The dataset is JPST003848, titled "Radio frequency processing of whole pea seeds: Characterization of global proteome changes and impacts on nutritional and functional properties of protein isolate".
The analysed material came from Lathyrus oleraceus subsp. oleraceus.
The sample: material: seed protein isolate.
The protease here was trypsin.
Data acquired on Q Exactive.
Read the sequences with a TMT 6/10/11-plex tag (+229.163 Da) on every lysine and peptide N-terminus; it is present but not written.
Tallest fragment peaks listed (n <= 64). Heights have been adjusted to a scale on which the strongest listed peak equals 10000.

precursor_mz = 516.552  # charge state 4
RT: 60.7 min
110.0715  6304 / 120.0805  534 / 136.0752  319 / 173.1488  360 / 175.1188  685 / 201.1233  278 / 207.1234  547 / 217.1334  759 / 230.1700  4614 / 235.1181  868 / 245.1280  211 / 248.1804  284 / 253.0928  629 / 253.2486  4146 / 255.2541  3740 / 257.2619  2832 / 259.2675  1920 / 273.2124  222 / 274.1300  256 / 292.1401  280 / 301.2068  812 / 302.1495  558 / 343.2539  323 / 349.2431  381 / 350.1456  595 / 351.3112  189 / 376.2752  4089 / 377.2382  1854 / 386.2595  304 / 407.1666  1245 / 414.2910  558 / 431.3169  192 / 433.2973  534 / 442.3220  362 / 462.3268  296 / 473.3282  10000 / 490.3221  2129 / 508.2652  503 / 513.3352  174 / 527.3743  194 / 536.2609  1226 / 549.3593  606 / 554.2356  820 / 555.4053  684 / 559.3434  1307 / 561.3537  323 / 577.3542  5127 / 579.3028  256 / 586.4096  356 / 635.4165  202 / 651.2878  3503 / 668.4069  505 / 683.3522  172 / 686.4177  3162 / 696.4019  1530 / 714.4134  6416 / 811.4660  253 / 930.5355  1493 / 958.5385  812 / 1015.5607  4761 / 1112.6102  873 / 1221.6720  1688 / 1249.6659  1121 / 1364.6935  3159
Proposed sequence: FLSHPFGPHDLLPK
Conf.: 99%
Chemical formula: C94[13C]8H153N21[15N]2O22; Calculated monoisotopic mass: 2062.1770 Da; Bond coverage: 13 of 13; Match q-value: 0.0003
Assigned peaks:
110.0715  6304 (immonium H) / 120.0805  534 (immonium F) / 136.0752  319 (none) / 173.1488  360 (none) / 175.1188  685 (none) / 201.1233  278 (int(LS)) / 207.1234  547 (int(HP-CO)) / 217.1334  759 (int(PF-CO)) / 230.1700  4614 (intact tag) / 235.1181  868 (int(HP)) / 245.1280  211 (int(PF)) / 248.1804  284 (none) / 253.0928  629 (int(HD)) / 253.2486  4146 (none) / 255.2541  3740 (none) / 257.2619  2832 (none) / 259.2675  1920 (none) / 273.2124  222 (none) / 274.1300  256 (none) / 292.1401  280 (int(GPH)) / 301.2068  812 (none) / 302.1495  558 (int(PFG)) / 343.2539  323 (none) / 349.2431  381 (a1) / 350.1456  595 (int(PHD)) / 351.3112  189 (none) / 376.2752  4089 (y1) / 377.2382  1854 (b1) / 386.2595  304 (none) / 407.1666  1245 (int(GPHD)) / 414.2910  558 (none) / 431.3169  192 (none) / 433.2973  534 (none) / 442.3220  362 (none) / 462.3268  296 (a2) / 473.3282  10000 (y2) / 490.3221  2129 (b2) / 508.2652  503 (none) / 513.3352  174 (none) / 527.3743  194 (none) / 536.2609  1226 (int(PFGPH)) / 549.3593  606 (a3) / 554.2356  820 (none) / 555.4053  684 (none) / 559.3434  1307 (b3-H2O) / 561.3537  323 (none) / 577.3542  5127 (b3) / 579.3028  256 (none) / 586.4096  356 (y3) / 635.4165  202 (none) / 651.2878  3503 (int(PFGPHD)) / 668.4069  505 (none) / 683.3522  172 (none) / 686.4177  3162 (a4) / 696.4019  1530 (b4-H2O) / 714.4134  6416 (b4) / 811.4660  253 (b5) / 930.5355  1493 (a6) / 958.5385  812 (b6) / 1015.5607  4761 (b7) / 1112.6102  873 (b8) / 1221.6720  1688 (a9) / 1249.6659  1121 (b9) / 1364.6935  3159 (b10)